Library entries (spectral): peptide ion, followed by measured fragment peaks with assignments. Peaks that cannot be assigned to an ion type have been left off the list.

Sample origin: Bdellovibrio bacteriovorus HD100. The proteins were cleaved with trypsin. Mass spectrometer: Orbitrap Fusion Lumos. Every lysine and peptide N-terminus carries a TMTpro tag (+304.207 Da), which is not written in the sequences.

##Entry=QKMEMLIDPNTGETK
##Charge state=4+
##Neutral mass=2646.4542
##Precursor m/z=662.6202
799.449: 100 [b8++]
451.319: 82 [y1]
628.852: 82 [b5++]
685.394: 78 [b6++]
563.332: 49 [b4++]
552.367: 45 [y2]
741.936: 29 [b7++]
738.434: 18 [y4]
305.214: 13 [cleaved tag]
498.812: 13 [b3++]
212.103: 12 [internal-PN]
681.411: 12 [y3]
433.292: 8 [b2++]
904.993: 7 [b10++]
313.151: 7 [internal-PNT]
839.481: 7 [y5]
$$$$
Certainty: confident, 99%